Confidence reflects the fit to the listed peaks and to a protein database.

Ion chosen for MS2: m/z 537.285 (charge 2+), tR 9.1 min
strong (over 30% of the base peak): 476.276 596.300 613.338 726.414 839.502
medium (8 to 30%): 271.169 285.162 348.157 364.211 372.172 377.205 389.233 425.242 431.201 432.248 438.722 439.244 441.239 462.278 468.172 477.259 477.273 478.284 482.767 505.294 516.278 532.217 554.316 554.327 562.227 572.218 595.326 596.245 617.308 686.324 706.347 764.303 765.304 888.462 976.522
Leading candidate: SM[Oxidation]ILHSITR
Chance of being right: 99%
Other possibilities: nothing close
Modifications: oxidation on M2
Chemical formula: C45H80N14O14S
Calculated monoisotopic mass: 1072.5699 Da
Explained intensity: 45%
Measured neutral mass: 1072.555 Da
Order not fixed by the main ion series: S1-M2, S6-R9
Assigned peaks: 476.276 is y4, 613.338 is y5, 726.414 is y6, 839.502 is y7, 348.157 is b3, 595.326 is y5-H2O, 596.300 is y5-NH3

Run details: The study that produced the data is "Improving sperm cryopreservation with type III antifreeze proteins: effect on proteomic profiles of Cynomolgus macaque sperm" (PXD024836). Sample conditions: organism: Macaca fascicularis; material: sperm. Proteolytic enzyme: trypsin. Acquisition instrument: timsTOF Pro.